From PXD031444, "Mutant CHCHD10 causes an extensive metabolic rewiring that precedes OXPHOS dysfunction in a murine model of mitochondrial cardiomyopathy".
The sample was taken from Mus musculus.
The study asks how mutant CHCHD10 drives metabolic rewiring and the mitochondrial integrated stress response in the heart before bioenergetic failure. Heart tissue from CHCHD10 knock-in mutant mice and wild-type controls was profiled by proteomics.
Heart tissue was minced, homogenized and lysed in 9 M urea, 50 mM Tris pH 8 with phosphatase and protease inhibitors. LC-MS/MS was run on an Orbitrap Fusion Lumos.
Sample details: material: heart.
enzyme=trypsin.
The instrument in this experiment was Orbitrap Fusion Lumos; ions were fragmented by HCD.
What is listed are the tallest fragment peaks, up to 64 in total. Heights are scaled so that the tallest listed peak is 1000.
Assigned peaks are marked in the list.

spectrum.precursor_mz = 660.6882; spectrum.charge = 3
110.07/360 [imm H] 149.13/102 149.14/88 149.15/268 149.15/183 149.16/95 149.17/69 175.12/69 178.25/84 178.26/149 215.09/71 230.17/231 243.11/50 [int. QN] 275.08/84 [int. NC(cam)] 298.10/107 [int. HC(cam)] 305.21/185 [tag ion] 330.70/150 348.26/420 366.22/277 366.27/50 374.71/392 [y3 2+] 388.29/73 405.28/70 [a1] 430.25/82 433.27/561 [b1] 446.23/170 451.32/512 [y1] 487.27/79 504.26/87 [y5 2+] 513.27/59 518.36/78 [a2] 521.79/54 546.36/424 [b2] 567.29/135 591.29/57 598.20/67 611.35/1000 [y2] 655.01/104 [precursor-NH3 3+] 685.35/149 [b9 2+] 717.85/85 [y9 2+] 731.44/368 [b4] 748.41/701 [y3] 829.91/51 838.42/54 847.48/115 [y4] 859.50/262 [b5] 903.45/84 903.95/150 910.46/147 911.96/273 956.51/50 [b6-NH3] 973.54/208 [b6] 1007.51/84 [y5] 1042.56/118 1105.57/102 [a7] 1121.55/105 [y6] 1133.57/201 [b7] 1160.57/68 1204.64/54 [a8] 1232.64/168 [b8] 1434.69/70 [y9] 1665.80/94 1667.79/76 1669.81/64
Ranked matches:
  (tmtpro)-QINAQNC(cam)VHC(cam)K(tmtpro) (prob. 99%)
Elemental formula: C70[13C]14H140N22[15N]4O24S2; Theoretical neutral mass: 1979.0326 Da; Mass error: +5.1 ppm; Intensity explained: 61%; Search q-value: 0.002; Protein: Electron transfer flavoprotein-ubiquinone oxidoreductase, mitochondrial (Etfdh, Q921G7); Protein positions: 579-589; Species: Mus musculus; Measured neutral mass: 1979.043 Da; Cleavage: one end was not made by the enzyme; Order taken from the database: N3-A4